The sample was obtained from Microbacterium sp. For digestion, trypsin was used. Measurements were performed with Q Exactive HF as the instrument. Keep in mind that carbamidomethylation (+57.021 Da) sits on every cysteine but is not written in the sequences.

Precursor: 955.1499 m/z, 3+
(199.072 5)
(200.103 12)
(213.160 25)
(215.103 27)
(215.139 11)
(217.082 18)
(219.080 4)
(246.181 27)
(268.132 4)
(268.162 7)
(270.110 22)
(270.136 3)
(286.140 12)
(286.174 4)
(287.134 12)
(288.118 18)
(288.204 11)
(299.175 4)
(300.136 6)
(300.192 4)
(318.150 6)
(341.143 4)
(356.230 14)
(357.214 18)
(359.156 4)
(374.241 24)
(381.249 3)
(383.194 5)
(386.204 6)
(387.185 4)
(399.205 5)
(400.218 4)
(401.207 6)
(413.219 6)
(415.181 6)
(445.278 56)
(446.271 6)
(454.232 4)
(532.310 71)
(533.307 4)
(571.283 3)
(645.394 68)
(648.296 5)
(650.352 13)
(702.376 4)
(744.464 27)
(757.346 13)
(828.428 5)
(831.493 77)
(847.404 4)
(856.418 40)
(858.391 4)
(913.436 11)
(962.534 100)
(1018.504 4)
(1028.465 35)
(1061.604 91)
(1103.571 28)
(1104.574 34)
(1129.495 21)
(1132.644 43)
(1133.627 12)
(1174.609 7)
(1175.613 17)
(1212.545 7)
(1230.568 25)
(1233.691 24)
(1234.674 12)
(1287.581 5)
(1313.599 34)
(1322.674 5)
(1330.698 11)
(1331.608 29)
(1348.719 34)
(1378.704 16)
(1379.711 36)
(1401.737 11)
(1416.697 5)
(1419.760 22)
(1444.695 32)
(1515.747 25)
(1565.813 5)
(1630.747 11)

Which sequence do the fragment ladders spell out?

Precursor neutral mass is 2862.428 Da (m/z 955.1499, charge state 3+).

The y series goes from the C-terminus, and its starting value is water plus a proton (19.018):
y2 246.181: +227.163 = maybe K + V; order not shown
y3 374.241: +128.060 = Q
y4 445.278: +71.037 = A
y5 532.310: +87.032 = S
y6 645.394: +113.084 = L/I
y7 744.464: +99.070 = V
y8 831.493: +87.029 = S
y9 962.534: +131.041 = M
y10 1061.604: +99.070 = V
y11 1132.644: +71.040 = A
y12 1233.691: +101.047 = T
y13 1348.719: +115.028 = D
y14 1419.760: +71.041 = A
Intact peptide (MH+) less the final y ion: 1443.68 = unidentified residues

b series, N-terminal residue first, counted from a proton (1.007):
b2 215.103: +214.096 = maybe D + V; order not shown
b3 286.140: +71.037 = A
b4 415.181: +129.041 = E
b? 757.346: +342.165 = maybe R + W; order not shown
b? 856.418: +99.072 = V
b? 913.436: +57.018 = G
b? 1028.465: +115.029 = D
b? 1230.568: +202.103 = perhaps T + T
b? 1331.608: +101.040 = T
b? 1444.695: +113.087 = L/I
b? 1515.747: +71.052 = A

These singly charged ions give only part of the sequence: <214.096>AE<342.165>VGD<202.103>TLADTAVMSVLSAQ<227.163>. L is written for L/I.

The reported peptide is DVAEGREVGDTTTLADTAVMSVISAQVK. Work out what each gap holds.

214.096 Da is DV, whose residues add up to 214.095.
342.165 Da is GRE, whose residues add up to 342.165.
202.103 Da is TT, whose residues add up to 202.095.
227.163 Da is VK, whose residues add up to 227.163.
Peptide mass: 2862.428 Da (calculated).

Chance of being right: 0.99
Fragment matches:
y2: 246.18
y3: 374.24
y4: 445.28
y5: 532.31
y6: 645.39
y7: 744.46
y8: 831.49
y9: 962.53
y10: 1061.60
y11: 1132.64
y12: 1233.69
y13: 1348.72
y14: 1419.76
b2: 215.10
b3: 286.14
b4: 415.18
b7: 757.35
b8: 856.42
b9: 913.44
b10: 1028.47
b12: 1230.57
b13: 1331.61
b14: 1444.70
b15: 1515.75
b16: 1630.75
y3-H2O: 356.23
y3-NH3: 357.21
y13-H2O: 1330.70
y14-H2O: 1401.74
b3-H2O: 268.13
b12-H2O: 1212.55
b13-H2O: 1313.60
a4: 387.19
a8: 828.43
a14: 1416.70
DT-H2O internal: 199.07
AQ internal: 200.10
TL internal: 215.14
DT internal: 217.08
MS internal: 219.08
ADT-H2O internal: 270.11
TLA internal: 286.17
SAQ internal: 287.13
ADT internal: 288.12
VMS-H2O internal: 300.14
SVI internal: 300.19
VMS internal: 318.15
ADTA internal: 359.16
SAQV internal: 386.20
ISAQ internal: 400.22
TLAD internal: 401.21
Looks chimeric with: VLMSVGFAPNIEGFGLEK, 2+, precursor 954.50. Ions: b2 213.16, y6 650.35, y10 1103.57, y11 1174.61, y13 1378.70